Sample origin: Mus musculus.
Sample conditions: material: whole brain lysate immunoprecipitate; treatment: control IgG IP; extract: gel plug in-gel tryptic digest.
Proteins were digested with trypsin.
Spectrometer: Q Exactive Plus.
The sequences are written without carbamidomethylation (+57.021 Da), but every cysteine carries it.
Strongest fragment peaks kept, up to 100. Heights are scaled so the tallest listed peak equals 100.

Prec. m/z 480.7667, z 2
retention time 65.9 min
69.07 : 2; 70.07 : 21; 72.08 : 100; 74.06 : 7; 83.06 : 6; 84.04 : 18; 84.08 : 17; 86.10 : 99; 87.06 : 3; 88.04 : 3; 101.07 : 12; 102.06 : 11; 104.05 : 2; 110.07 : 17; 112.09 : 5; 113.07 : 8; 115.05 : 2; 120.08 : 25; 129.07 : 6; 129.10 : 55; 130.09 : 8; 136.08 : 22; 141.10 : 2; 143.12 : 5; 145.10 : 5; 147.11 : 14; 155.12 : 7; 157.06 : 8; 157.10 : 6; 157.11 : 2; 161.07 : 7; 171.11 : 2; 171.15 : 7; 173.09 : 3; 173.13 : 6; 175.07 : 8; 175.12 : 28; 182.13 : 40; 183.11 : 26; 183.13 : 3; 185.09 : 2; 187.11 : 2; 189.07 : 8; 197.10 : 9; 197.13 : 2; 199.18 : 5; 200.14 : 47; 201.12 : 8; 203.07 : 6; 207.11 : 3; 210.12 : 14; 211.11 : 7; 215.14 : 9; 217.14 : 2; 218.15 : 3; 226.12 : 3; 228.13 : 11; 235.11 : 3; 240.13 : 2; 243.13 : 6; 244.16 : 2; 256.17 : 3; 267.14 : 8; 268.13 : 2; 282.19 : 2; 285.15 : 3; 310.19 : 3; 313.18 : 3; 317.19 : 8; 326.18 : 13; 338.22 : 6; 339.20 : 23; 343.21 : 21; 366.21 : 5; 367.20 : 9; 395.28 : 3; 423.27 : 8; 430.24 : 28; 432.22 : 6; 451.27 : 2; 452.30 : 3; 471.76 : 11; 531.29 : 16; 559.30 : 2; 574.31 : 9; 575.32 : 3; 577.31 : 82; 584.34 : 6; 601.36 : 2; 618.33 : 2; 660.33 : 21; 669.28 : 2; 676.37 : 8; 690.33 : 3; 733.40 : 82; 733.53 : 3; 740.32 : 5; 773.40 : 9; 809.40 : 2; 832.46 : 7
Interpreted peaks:
175.12: y1
343.21: y3
430.24: y4
577.31: y5
676.37: y6
733.40: y7
367.20: y7++
832.46: y8
228.13: b2
285.15: b3
531.29: b5
618.33: b6
157.11: y1-H2O
326.18: y3-NH3
207.11: y4-NH3++
559.30: y5-H2O
210.12: b2-H2O
211.11: b2-NH3
267.14: b3-H2O
268.13: b3-NH3
366.21: b4-H2O
101.07: a1
200.14: a2
471.76: precursor-H2O++
129.10: internal VG-CO
157.10: internal VG
185.09: internal SP
235.11: internal FS
256.17: internal VGV
70.07: Imm-P
72.08: Imm-V
84.04: Imm-Q-NH3
112.09: Imm-R-NH3
120.08: Imm-F
Hits:
#1 QVGVFSPAR (prob. 99%)
Chemical formula: C43H69N13O12 | Calculated mass: 959.5189 Da | Explained intensity: 54% | Bonds covered: 7 of 8 | Source protein: [F-actin]-monooxygenase MICAL3 (Mical3, Q8CJ19) | Taxon: Mus musculus | Order taken from the database: P7-A8